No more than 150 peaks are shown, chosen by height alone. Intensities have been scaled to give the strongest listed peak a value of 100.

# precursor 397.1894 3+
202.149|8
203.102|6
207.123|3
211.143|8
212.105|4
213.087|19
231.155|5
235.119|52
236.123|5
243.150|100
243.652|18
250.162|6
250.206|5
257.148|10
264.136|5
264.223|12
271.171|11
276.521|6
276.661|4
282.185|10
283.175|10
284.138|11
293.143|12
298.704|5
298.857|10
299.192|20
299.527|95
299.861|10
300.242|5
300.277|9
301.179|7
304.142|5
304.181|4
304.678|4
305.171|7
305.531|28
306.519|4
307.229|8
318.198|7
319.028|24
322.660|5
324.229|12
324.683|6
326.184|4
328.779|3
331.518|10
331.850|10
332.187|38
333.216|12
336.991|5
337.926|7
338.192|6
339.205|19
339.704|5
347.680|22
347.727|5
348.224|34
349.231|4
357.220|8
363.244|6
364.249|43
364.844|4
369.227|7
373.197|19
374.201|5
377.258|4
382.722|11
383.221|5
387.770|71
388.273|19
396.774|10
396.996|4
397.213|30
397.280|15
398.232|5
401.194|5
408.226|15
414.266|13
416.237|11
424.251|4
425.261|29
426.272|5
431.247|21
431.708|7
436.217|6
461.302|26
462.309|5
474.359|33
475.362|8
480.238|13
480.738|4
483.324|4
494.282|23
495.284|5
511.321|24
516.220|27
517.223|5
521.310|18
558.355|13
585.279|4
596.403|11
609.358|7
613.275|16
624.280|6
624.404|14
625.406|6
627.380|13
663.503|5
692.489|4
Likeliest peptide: ETPHS(ph)PPGGVK(+4)
Reliability: 0.99
Modifications: phosphorylation on S5 and a SILAC label on K11
Chemical formula: C48H73[2H]4N14O19P
Backbone bonds with an ion: 7 of 10
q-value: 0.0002
Protein match: CapZ-interacting protein (RCSD1, Q6JBY9)
Protein's organism: Homo sapiens
Observed mass: 1188.546 Da
Order not fixed by the main ion series: E1-T2, H4-S5, V10-K11
Fragment matches:
y2: 250.206
y3: 307.229
y4: 364.249
y5: 461.302
y5 2+: 231.155
y6: 558.355
y8 2+: 431.708
y9 2+: 480.238
y6-NH3 2+: 271.171
y7-H3PO4: 627.380
y8-H3PO4 2+: 382.722
y9-H3PO4 2+: 431.247
b2-H2O: 213.087
a2: 203.102
y8-H3PO4 2+ isotope: 383.221
y5 isotope: 462.309
y9 2+ isotope: 480.738

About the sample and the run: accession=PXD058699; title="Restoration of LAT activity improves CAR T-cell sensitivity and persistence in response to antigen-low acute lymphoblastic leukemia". The sample was sourced from Homo sapiens. Sample conditions: strain: Jurkat (CD22BBz CAR clone) co-incubated with NALM6; material: cells; time: 15 min co-incubation; extract: phosphopeptides (TiO2 and Fe-NTA enrichment); fraction: high pH fraction 5. Cleaved with trypsin. Instrument: Q Exactive HF-X; fragmentation: HCD.